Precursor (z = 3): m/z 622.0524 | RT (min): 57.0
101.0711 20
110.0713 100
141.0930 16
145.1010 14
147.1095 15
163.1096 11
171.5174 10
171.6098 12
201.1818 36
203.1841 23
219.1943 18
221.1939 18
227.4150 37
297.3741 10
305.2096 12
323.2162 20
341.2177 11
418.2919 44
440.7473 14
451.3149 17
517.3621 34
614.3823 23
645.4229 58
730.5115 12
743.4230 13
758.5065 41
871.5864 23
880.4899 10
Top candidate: [iTRAQ8plex]-LVQLILHEYK[iTRAQ8plex]
Confidence: 0.99
Intensity explained: 64%; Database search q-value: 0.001; Protein: Developmentally regulated GTP binding protein 2 (DRG2, A0A8C2RDY0); Position in protein: 202-211; Organism: Capra hircus; Stretches of unproven order: none
Labelled peaks:
451.3149 y1
614.3823 y2
743.4230 y3
880.4899 y4
440.7473 y4²⁺
418.2919 b1
517.3621 b2
645.4229 b3
758.5065 b4
871.5864 b5
730.5115 a4
341.2177 int(VQL)
101.0711 imm. Q
110.0713 imm. H
305.2096 whole tag

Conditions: Sample origin: Capra hircus. Recorded for this sample: strain: Anhui white goat; material: ovary; itraq mix: prepubertal and pubertal ovaries. Enzymatic digestion was performed using trypsin. Analysis was carried out on Q Exactive HF.